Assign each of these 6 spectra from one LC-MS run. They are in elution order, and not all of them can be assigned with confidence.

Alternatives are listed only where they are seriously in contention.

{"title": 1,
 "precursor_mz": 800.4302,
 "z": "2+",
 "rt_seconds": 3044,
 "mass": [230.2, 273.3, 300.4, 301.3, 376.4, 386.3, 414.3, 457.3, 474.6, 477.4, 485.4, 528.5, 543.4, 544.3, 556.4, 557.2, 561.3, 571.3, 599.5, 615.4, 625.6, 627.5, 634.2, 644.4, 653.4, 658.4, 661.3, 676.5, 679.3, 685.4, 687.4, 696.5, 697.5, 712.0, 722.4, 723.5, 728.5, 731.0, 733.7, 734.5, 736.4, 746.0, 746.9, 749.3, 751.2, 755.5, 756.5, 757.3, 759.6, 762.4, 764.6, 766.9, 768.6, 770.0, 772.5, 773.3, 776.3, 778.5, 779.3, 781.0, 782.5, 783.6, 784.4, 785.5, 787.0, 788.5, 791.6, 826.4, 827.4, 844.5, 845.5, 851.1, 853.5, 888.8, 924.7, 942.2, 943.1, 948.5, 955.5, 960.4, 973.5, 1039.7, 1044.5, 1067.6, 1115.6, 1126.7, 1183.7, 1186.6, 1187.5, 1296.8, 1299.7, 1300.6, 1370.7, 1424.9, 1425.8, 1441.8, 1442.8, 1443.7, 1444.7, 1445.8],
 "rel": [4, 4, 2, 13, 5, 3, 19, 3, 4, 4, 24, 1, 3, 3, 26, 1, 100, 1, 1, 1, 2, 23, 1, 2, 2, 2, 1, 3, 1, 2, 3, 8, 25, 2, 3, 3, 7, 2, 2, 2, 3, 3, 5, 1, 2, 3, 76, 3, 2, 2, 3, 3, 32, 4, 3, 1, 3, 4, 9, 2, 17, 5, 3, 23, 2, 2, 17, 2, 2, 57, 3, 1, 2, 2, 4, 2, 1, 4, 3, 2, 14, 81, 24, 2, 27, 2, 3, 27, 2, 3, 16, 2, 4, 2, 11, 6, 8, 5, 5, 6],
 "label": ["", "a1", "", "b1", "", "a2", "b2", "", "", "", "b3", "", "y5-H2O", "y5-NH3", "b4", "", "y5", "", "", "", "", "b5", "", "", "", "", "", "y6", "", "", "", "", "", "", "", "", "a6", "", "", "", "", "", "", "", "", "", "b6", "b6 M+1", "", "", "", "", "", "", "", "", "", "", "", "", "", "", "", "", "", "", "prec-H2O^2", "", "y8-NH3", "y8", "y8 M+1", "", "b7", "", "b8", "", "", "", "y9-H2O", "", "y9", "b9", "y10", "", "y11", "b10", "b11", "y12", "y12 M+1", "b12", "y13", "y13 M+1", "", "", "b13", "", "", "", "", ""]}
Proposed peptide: (+229.16)-ALAAAEPADSGLER (prob. 99%)

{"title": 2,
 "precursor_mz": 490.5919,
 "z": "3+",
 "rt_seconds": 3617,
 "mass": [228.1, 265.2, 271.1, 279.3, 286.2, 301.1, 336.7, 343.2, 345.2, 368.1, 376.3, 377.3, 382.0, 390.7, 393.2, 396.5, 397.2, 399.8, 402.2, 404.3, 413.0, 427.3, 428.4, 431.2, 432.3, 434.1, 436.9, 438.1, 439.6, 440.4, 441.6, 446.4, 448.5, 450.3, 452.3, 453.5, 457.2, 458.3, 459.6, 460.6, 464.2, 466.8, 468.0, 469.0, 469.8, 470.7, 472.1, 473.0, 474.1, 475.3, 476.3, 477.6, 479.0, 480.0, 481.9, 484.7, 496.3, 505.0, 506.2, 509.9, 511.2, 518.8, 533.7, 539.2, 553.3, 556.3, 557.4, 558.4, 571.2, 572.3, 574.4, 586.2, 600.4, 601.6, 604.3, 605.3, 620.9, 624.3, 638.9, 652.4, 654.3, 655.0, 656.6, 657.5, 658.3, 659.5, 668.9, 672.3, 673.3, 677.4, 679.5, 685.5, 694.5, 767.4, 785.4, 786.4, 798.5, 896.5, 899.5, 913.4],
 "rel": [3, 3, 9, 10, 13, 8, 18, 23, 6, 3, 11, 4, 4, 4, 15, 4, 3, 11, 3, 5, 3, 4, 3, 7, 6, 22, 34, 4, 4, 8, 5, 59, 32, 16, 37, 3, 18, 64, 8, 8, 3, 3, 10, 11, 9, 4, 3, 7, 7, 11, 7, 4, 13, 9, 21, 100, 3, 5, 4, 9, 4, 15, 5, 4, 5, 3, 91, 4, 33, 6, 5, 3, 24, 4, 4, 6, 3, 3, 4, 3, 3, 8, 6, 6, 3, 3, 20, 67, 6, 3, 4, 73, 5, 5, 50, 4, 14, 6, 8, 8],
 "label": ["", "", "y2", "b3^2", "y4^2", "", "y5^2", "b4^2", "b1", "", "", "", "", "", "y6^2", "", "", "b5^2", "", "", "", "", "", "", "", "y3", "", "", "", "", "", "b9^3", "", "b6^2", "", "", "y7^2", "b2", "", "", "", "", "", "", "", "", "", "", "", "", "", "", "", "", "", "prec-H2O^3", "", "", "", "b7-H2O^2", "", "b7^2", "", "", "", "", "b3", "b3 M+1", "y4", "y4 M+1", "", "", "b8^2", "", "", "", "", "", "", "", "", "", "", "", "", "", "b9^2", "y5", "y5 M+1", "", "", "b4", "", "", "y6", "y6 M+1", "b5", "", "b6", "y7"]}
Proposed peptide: (+229.16)-DLVQLTHYHD (prob. 99%)

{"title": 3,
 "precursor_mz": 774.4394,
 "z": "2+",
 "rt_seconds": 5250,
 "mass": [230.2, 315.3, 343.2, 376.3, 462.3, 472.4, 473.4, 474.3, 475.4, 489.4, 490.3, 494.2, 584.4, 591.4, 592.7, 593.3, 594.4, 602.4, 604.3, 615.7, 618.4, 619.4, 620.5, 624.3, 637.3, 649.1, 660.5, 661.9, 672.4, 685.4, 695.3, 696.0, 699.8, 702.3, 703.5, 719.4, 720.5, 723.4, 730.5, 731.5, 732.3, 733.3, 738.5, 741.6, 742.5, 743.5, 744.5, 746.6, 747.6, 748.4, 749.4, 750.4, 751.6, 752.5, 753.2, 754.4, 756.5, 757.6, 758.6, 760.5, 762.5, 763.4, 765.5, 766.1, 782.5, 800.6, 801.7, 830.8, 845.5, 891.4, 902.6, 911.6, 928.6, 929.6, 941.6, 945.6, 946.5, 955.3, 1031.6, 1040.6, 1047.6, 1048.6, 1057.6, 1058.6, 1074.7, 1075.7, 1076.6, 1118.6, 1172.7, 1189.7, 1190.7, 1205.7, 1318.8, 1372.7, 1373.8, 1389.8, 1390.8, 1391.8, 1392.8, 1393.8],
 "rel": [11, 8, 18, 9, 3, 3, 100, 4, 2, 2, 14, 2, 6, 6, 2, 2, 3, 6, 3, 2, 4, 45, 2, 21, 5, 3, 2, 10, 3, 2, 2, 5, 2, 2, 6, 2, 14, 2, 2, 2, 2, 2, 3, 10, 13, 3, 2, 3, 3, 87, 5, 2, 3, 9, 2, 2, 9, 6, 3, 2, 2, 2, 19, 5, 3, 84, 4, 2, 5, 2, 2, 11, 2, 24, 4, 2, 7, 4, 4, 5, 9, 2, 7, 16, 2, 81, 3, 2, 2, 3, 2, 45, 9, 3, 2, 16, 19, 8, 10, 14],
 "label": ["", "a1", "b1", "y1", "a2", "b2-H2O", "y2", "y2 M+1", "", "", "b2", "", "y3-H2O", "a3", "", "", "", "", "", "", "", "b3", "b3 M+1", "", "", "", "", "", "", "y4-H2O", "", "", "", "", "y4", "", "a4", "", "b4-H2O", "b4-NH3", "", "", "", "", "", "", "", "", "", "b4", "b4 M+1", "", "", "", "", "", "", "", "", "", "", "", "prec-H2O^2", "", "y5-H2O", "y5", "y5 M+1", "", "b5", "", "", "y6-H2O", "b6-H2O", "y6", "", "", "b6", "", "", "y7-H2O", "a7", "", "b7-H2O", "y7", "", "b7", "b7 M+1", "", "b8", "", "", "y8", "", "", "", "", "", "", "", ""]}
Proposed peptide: (+229.16)-IFQ(+0.98)EPTEPK(+229.16) (prob. 99%)

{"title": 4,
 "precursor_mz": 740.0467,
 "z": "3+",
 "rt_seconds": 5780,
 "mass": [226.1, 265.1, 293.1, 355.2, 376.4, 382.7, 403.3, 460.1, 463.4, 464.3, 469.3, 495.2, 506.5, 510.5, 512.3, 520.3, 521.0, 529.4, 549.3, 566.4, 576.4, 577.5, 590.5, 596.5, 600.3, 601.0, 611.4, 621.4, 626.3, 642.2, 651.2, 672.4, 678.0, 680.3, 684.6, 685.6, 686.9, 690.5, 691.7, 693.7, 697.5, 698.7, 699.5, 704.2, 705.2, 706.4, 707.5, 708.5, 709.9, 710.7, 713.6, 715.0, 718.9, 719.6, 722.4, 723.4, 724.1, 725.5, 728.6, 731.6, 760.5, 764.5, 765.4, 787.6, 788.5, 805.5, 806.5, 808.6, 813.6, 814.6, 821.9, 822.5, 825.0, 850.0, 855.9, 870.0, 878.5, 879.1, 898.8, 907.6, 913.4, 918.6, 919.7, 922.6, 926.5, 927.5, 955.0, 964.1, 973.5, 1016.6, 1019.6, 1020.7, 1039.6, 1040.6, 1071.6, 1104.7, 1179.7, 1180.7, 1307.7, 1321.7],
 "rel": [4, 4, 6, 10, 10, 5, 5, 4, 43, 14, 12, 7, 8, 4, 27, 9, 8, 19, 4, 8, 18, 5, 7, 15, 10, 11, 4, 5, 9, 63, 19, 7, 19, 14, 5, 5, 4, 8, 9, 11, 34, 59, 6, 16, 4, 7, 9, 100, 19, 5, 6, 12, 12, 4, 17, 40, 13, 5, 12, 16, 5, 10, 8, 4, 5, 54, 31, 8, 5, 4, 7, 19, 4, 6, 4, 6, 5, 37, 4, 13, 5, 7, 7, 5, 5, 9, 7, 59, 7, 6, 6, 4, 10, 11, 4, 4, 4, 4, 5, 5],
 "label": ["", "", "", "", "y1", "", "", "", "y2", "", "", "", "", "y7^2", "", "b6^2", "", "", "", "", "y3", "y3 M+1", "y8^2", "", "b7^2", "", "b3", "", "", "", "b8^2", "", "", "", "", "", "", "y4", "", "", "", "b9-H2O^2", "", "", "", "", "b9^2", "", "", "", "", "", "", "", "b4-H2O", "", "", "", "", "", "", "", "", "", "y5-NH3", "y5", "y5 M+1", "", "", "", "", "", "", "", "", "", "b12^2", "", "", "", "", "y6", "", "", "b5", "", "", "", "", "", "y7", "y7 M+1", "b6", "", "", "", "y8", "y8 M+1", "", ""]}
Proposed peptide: (+229.16)-DHEEWIC(+57.02)TIN(+0.98)NISK(+229.16) (prob. 75%) / (+229.16)-DHEEWIC(+57.02)TINN(+0.98)ISK(+229.16) (prob. 25%)

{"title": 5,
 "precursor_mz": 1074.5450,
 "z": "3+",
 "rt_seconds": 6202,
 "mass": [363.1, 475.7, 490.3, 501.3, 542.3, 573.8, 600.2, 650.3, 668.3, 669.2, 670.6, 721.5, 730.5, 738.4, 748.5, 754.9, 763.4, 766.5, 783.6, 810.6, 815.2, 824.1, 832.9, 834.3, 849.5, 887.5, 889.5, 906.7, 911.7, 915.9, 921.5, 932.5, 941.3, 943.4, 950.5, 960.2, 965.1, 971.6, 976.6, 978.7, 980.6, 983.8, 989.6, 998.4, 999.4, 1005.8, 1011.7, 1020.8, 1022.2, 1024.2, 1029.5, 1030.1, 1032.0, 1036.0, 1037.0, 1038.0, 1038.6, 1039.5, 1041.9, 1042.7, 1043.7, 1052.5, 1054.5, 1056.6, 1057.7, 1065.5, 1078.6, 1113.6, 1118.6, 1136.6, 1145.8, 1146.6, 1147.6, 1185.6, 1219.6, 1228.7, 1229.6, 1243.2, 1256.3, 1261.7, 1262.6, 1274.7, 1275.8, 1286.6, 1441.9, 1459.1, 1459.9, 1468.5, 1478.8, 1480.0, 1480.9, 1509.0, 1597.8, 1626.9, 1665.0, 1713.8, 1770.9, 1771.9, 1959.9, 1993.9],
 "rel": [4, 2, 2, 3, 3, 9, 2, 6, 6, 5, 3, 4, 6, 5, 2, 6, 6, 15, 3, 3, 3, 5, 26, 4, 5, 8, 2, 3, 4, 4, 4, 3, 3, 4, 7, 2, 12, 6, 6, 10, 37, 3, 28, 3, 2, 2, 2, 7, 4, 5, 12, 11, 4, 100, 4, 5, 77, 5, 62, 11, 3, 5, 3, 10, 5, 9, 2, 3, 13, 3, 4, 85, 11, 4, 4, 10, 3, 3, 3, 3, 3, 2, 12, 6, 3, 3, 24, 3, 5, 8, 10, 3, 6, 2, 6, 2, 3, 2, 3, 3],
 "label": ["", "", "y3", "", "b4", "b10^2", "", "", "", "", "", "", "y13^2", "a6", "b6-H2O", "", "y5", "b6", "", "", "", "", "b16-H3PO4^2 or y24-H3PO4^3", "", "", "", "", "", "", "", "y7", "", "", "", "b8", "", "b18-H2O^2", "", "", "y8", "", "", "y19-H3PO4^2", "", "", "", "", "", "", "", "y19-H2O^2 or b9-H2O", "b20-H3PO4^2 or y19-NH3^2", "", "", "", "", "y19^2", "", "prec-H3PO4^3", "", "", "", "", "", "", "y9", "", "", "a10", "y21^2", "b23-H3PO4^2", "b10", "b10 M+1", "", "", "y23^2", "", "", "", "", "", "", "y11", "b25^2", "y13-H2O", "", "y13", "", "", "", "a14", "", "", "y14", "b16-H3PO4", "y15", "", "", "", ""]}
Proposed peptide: (+229.16)-GGPTSHPSPVPPPASS(+79.97)PSPLSGSALC(+57.02)GGK(+229.16) (prob. 90%) / (+229.16)-GGPTSHPSPVPPPAS(+79.97)SPSPLSGSALC(+57.02)GGK(+229.16) (prob. 5%)

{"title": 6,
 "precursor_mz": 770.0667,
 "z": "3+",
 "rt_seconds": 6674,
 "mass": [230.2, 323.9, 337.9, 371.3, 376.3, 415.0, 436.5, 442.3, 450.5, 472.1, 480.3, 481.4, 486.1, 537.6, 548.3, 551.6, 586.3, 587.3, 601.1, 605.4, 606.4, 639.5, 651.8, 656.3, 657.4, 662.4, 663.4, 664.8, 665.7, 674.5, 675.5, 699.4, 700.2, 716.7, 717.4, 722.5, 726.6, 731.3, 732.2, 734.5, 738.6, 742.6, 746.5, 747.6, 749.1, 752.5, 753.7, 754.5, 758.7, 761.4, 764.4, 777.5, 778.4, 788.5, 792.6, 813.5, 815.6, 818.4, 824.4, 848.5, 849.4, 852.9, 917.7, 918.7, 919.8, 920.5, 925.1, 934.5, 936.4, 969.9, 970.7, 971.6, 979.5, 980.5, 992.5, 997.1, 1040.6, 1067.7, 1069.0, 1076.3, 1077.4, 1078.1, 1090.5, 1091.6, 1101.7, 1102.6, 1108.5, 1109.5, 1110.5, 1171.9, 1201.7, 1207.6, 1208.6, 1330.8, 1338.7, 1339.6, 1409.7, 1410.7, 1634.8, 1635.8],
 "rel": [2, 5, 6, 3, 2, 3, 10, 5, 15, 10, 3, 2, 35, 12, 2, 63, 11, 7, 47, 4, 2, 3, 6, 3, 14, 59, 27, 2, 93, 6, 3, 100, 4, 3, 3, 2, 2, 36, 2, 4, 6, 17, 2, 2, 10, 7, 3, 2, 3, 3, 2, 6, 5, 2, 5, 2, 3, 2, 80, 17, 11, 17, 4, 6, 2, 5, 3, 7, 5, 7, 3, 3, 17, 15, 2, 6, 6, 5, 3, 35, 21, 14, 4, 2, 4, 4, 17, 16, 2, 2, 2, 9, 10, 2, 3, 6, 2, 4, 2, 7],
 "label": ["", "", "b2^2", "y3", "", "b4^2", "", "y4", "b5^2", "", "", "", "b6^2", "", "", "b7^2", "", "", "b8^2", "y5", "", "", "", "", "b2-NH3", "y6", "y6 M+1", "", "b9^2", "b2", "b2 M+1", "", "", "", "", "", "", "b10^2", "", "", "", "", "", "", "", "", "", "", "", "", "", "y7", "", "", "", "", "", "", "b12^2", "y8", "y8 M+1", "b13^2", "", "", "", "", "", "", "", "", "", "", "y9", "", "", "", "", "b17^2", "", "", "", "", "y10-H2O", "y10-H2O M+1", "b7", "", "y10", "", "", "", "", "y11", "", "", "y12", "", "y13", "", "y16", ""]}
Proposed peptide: (+229.16)-SK(+229.16)PGAAMVEMADGYAVD(-18.01)R (prob. 80%)

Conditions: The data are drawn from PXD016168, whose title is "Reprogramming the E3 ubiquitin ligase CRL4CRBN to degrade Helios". The sample originates from Homo sapiens. The sample: run type: fraction series; strain: Jurkat; material: cells; health: T-cell acute lymphoblastic leukemia cell line; time: 4 hours; tmt channels: vehicle (DMSO) x3, ALV1 1 µM, ALV2 1 µM; fraction: 10. Digestion protease: trypsin. Fragmentation: CID; instrument: Orbitrap Fusion Lumos. Fragment tolerance: 0.5 m/z.